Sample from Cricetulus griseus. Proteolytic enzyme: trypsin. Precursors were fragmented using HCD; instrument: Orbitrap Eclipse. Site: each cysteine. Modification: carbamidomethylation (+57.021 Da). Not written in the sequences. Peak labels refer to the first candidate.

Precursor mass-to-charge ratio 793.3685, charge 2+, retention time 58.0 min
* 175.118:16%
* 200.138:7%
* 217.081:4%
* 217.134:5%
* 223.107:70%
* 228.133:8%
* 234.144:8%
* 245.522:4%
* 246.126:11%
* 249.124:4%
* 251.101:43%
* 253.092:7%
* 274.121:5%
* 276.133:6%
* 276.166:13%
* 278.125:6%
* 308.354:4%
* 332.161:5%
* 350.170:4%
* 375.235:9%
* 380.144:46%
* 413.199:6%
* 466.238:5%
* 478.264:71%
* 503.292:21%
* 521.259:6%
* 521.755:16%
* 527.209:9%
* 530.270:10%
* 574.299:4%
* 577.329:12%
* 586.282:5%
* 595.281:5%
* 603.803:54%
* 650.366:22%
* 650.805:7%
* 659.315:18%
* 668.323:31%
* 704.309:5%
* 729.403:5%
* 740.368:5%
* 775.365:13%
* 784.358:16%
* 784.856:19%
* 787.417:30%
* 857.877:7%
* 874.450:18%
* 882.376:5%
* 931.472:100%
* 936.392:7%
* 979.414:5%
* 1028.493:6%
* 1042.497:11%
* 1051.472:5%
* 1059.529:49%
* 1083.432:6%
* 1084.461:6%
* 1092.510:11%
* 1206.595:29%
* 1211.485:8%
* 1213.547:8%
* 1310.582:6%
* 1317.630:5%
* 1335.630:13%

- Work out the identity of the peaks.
  y1 +R (175.118), y2 +T (276.166), y3 +V (375.235), y4 +Q (503.292), y5 +F (650.366), y6 +H (787.417), y7 +S (874.450), y8 +G (931.472), y8++ (466.238), y9 +Q (1059.529), y9++ (530.270), y10 +F (1206.595), y10++ (603.803), y11 +E (1335.630), y11++ (668.323), b2 +SY (251.101), b3 +E (380.144), b4 +F (527.209), b8 (936.392), b11 +FQV (1310.582), y9-NH3 (1042.497), y9-H2O++ (521.259), y9-NH3++ (521.755), y10-NH3++ (595.281), y11-H2O (1317.630), y11-H2O++ (659.315), a2 (223.107), prec-H2O++ (784.358), prec-NH3++ (784.856), internal QV-CO (200.138), internal QV (228.133), internal FQ (276.133)

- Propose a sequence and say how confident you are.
  SYEFQGSHFQVTR [high]

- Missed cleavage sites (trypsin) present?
  No, none.

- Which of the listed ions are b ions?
  b2, b3, b4, b8 and b11.

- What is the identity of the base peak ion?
  Ion y8 is the peak at m/z 931.472: the last 8 residues (GSHFQVTR), charge 1+.